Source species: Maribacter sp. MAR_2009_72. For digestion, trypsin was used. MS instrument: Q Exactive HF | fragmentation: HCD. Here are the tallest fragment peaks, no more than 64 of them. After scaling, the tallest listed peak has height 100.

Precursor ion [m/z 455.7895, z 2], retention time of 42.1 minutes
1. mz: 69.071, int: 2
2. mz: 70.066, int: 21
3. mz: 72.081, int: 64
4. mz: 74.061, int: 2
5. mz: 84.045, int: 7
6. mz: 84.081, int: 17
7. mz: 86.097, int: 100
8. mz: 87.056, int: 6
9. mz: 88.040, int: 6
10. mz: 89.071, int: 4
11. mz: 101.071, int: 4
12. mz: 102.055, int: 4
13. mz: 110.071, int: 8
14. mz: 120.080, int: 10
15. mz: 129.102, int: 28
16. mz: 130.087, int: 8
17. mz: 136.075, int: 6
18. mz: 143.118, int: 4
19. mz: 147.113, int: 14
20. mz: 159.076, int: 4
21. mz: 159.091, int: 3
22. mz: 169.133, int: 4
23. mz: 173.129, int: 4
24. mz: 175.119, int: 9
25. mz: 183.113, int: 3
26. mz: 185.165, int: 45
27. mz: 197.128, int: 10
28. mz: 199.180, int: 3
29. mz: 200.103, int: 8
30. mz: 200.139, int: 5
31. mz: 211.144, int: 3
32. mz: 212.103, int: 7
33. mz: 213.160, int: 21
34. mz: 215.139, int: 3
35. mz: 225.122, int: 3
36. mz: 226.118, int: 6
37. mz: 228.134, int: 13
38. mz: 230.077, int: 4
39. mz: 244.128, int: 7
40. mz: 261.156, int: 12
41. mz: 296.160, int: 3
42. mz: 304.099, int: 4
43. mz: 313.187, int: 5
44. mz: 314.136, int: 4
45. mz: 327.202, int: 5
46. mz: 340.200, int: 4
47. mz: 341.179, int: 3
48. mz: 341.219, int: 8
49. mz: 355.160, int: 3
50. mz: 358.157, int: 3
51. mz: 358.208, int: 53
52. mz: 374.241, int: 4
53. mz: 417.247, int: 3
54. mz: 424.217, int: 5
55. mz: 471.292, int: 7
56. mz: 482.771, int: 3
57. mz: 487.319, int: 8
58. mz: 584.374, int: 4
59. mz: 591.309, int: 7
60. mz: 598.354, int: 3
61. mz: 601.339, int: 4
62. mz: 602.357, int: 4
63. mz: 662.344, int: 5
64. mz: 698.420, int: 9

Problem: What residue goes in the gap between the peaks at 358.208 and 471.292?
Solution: Peak-to-peak difference 113.084; matches leucine or isoleucine (L/I), residue mass 113.084.

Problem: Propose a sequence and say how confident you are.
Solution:
1. VLNLIPNK | 99%

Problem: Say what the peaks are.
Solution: immonium P at 70.066; immonium V at 72.081; immonium K-NH3 at 84.081; immonium L/I at 86.097; immonium N at 87.056; y1-H2O at 129.102; y1-NH3 at 130.087; y1 at 147.113; a2 at 185.165; LN-CO internal at 200.139; IP internal at 211.144; PN internal at 212.103; b2 at 213.160; LN internal at 228.134; y2-NH3 at 244.128; y2 at 261.156; b3 at 327.202; y3-H2O at 340.200; y3-NH3 at 341.179; LNL internal at 341.219; y3 at 358.208; y4 at 471.292; y5 at 584.374; y6 at 698.420

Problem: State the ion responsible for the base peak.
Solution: Assignment for m/z 86.097: immonium L/I, i.e. the immonium ion of leucine or isoleucine.

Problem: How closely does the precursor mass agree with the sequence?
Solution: The computed m/z is 455.7897; the error is therefore -0.3 ppm.

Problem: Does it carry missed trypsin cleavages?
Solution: The peptide contains none.

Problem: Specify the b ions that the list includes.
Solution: b2 and b3.